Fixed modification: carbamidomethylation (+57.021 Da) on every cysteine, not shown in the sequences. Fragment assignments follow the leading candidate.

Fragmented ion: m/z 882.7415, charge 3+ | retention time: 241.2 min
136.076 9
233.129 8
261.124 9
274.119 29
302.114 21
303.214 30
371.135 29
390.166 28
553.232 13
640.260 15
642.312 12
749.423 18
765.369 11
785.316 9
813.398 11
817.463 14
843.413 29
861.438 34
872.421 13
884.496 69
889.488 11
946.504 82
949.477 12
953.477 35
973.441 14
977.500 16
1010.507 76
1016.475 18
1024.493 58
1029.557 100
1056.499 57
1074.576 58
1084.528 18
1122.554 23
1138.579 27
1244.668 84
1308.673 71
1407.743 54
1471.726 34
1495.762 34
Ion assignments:
303.214,y2
749.423,y6
953.477,y8
1010.507,y9
1138.579,y10
1308.673,y12
1471.726,y13
302.114,b2
889.488,y8-CH4SO
946.504,y9-CH4SO
1244.668,y12-CH4SO
1407.743,y13-CH4SO
371.135,b3-H2O
274.119,a2
390.166,int(PYE)
553.232,int(PYEY)
640.260,int(PYEYS)
136.076,Imm-Y
ID: DWSFPYEYSYGLQGGM[Oxidation]AFLDKR (confidence 0.90)
PTMs: oxidation on M16
Formula: C123H168N28O36S
Bond coverage: 8 of 21
From protein: Atlastin-3 (ATL3, Q6DD88)
Neutral mass: 2645.203 Da
Order not shown by the fragments: D1-W2, S3-S9, G11-L12, G15-M16, A17-D20, K21-R22

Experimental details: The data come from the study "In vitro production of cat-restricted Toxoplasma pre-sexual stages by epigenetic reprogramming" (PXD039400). Species in the dataset: Homo sapiens and Toxoplasma gondii RH. Recorded for this sample: strain: RH AP2XII-1 mAID / AP2XI-2 mAID; material: infected human foreskin fibroblast cells; genotype: AP2XII-1 and AP2XI-2 conditional double knockdown (auxin-inducible degron); treatment: indole-3-acetic acid (AP2 depletion); time: 48 h; medium: DMEM with 10% fetal bovine serum. Protein cleavage by trypsin. Measured on Q Exactive HF.